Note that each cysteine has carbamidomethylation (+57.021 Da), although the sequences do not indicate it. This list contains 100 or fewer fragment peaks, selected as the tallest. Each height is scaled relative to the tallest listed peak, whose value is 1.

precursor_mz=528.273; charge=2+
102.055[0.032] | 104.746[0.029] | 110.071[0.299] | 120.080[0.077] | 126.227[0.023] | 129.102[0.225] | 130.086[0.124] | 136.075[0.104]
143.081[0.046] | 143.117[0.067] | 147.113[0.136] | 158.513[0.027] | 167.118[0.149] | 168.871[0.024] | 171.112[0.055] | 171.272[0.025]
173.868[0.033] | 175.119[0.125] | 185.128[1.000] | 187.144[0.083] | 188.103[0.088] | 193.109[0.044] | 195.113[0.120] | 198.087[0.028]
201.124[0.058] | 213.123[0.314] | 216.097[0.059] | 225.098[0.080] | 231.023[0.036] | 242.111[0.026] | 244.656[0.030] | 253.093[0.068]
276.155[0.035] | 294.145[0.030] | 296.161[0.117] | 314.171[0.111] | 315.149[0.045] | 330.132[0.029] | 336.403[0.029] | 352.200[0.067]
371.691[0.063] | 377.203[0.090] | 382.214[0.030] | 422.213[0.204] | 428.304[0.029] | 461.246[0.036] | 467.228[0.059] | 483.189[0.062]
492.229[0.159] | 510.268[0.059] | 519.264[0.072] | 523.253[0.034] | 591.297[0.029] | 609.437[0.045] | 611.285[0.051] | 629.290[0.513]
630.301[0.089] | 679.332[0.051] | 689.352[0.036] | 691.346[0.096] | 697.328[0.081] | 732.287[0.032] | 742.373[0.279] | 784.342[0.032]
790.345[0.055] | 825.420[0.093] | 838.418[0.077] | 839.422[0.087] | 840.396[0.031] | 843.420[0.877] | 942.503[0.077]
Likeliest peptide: [+42.0106]-AVTIHDTEK
Confidence: 99%
Modifications: acetylation on the N-terminus | Matched intensity: 68% | Cleavages seen: 7 of 8 | Order not fixed by the main ion series: A1-V2
Peak assignments:
102.06,imm(E)
110.07,imm(H)
129.10,y1-H2O
130.09,y1-NH3
147.11,y1
185.13,a2
195.11,b2-H2O
201.12,int(VT)
213.12,b2
225.10,int(HD-CO)
253.09,int(HD)
276.16,y2
296.16,b3-H2O
314.17,b3
315.15,y5++
352.20,int(TIH)
371.69,y6++
377.20,y3
422.21,y7++
467.23,int(TIHD)
492.23,y4
519.26,parent-H2O++
611.29,y5-H2O
629.29,y5
742.37,y6
843.42,y7

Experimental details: Sample species: Homo sapiens. Digestion of the proteins employed trypsin. Fragmentation | HCD.